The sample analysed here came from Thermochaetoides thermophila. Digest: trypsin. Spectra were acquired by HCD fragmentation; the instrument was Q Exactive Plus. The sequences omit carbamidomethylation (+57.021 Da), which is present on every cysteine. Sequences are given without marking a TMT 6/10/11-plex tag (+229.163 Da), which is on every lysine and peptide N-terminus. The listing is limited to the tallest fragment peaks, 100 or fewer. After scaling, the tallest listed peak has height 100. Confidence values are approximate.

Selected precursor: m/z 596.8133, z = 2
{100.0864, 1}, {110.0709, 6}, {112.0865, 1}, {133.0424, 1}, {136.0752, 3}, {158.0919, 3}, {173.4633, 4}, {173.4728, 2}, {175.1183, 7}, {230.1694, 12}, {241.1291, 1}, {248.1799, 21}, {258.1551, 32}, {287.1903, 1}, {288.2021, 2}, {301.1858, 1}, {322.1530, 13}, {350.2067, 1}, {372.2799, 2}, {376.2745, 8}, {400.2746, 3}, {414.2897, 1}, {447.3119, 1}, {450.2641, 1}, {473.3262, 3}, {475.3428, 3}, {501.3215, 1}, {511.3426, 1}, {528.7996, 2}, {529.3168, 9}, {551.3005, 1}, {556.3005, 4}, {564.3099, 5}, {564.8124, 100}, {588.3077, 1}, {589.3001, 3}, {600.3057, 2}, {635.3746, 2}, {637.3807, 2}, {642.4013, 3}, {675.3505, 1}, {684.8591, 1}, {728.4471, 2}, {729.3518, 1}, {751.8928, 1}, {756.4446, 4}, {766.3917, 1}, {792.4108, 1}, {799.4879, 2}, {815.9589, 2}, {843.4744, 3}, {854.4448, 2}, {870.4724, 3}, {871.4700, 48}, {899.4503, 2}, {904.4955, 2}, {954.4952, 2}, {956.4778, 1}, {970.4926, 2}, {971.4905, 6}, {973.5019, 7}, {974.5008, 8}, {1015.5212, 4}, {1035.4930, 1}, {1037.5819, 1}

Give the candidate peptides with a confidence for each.
* GIELNDM(ox)R, 99%

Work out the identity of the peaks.
564.8124 [precursor-CH4SO++], 871.4700 [b6], 258.1551 [y2-CH4SO], 322.1530 [y2], 230.1694 [tag ion], 529.3168 [b3], 175.1183 [y1], 756.4446 [b5], 642.4013 [b4], 843.4744 [a6], 158.0919 [y1-NH3], 400.2746 [b2], 372.2799 [a2], 600.3057 [y5-CH4SO], 728.4471 [a5], 854.4448 [b6-NH3], 287.1903 [b1], 501.3215 [a3], 112.0865 [immonium R-NH3], 729.3518 [y6-CH4SO]

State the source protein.
Large ribosomal subunit protein mL67 (CTHT_0022730, G0S4G5, Chaetomium thermophilum), residues 172 to 179.

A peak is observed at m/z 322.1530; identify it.
What appears at m/z 322.1530 is y2, namely the last 2 residues (MR), charge 1+.

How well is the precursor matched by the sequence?
A theoretical m/z of 596.8133 puts the error at 0.0 ppm.

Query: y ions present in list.
y1 and y2.